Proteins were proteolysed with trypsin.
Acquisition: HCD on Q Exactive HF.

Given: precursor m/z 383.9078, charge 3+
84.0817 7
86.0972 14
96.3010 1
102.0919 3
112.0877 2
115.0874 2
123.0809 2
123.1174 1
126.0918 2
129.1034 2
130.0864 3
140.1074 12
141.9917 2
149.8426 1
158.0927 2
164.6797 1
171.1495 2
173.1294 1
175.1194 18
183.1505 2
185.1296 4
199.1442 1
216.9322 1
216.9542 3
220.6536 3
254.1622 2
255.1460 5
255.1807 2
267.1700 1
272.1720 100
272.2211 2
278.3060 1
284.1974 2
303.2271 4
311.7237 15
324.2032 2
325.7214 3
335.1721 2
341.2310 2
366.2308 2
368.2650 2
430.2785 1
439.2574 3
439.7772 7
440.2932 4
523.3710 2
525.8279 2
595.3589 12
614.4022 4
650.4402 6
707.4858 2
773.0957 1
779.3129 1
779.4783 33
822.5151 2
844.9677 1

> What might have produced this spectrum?
1) VK[Propionyl]RPLLDPR (prob. 90%)

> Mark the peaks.
272.17 (y2), 175.12 (y1), 86.10 (imm L/I), 595.36 (y5-H2O), 439.78 (b7^2), 650.44 (b5), 255.15 (y2-NH3), 439.26 (PLLD internal), 325.72 (b5^2), 220.65 (b3^2), 284.20 (b2), 112.09 (imm R-NH3), 158.09 (y1-NH3), 254.16 (y2-H2O), 341.23 (K[Propionyl]R internal), 525.83 (y8^2), 267.17 (b2-NH3)